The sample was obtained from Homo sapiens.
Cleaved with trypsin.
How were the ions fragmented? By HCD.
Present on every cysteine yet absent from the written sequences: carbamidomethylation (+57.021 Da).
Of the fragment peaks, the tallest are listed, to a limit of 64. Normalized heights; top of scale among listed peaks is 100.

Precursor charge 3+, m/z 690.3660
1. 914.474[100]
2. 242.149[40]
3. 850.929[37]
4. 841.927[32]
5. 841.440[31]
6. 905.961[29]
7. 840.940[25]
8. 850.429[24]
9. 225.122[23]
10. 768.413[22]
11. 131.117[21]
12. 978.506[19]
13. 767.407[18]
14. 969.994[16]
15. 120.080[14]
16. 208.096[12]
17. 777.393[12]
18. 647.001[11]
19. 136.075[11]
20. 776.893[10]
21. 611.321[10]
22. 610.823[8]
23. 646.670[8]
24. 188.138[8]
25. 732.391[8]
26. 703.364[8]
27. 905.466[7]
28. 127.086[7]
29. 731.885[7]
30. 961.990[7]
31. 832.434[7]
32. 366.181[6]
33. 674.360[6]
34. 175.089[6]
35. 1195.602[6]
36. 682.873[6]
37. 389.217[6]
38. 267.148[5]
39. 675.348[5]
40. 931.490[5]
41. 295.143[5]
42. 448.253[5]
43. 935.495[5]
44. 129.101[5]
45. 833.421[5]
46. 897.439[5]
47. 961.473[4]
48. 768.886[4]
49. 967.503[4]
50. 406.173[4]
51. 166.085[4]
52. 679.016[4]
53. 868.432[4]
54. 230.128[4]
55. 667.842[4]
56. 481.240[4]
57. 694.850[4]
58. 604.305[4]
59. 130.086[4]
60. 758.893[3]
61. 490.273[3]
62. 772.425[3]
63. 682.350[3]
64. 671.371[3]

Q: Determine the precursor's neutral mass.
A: Result 2068.076 Da; calc: (m/z − 1.00728) × 3.

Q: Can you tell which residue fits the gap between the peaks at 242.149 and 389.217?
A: The distance between the peaks is 147.068, which fits the residue mass of phenylalanine (F), 147.068.

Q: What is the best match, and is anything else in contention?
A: IQFFAIEIARNREGYNK
P(correct): 0.99
Could also be: none in contention

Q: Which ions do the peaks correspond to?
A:
- immonium F, 120.080
- y1-H2O, 129.101
- y1-NH3, 130.086
- immonium Y, 136.075
- b2-NH3, 225.122
- b2, 242.149
- internal FF-CO, 267.148
- internal FF, 295.143
- internal FFA, 366.181
- b3, 389.217
- y4, 481.240
- y10 2+, 610.823
- y10 2+ isotope, 611.321
- y11 2+, 675.348
- y12 2+, 731.885
- y12 2+ isotope, 732.391
- y13-NH3 2+, 758.893
- y13 2+, 767.407
- b7-NH3, 832.434
- y14 2+, 840.940
- y14 2+ isotope, 841.440
- y15-H2O 2+, 905.466
- y15-NH3 2+, 905.961
- y15 2+, 914.474
- b16 2+, 961.990
- y16-NH3 2+, 969.994
- y16 2+, 978.506

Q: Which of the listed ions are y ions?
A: y4, y10, y11, y12, y13, y14, y15 and y16.